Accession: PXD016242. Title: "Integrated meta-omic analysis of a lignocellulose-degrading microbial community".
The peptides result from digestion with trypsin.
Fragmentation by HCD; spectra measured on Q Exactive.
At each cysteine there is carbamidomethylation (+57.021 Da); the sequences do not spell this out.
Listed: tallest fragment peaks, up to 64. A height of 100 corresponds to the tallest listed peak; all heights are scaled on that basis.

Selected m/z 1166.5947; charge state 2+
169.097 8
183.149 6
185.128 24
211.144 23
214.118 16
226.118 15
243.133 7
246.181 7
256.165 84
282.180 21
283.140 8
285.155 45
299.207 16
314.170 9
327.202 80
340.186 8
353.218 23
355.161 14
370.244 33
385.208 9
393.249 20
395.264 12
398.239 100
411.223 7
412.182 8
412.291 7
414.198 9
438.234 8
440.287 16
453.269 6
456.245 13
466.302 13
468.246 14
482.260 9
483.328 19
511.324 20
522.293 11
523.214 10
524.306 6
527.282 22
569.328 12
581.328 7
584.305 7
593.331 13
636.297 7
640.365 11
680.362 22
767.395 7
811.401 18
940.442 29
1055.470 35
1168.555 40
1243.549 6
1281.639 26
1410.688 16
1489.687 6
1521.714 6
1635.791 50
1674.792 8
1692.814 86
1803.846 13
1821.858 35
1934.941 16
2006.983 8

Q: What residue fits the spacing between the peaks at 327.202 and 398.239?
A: Measured gap 71.037 versus residue mass 71.037: a match to alanine (A).

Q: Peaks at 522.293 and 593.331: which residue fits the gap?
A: The separation is 71.038, consistent with alanine (A) at residue mass 71.037.

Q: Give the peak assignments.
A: {"246.181": "y2", "393.249": "y3", "522.293": "y4", "593.331": "y5", "680.362": "y6", "811.401": "y7", "940.442": "y8", "1055.470": "y9", "1168.555": "y10", "1281.639": "y11", "1410.688": "y12", "1635.791": "y14", "1692.814": "y15", "1821.858": "y16", "1934.941": "y17", "256.165": "b3", "327.202": "b4", "398.239": "b5", "511.324": "b6", "640.365": "b7", "1521.714": "y13-NH3", "1674.792": "y15-H2O", "1803.846": "y16-H2O", "299.207": "a4", "370.244": "a5", "483.328": "a6", "185.128": "AL internal", "226.118": "PQ internal", "243.133": "LE internal", "283.140": "GPQ internal", "314.170": "ALE internal", "355.161": "PQE internal", "385.208": "AALE internal", "412.182": "EGPQ internal", "468.246": "PQEI internal", "581.328": "PQEII internal"}

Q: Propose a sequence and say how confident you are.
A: AALAALEGPQEIIDEMSAEFVK, probability 99%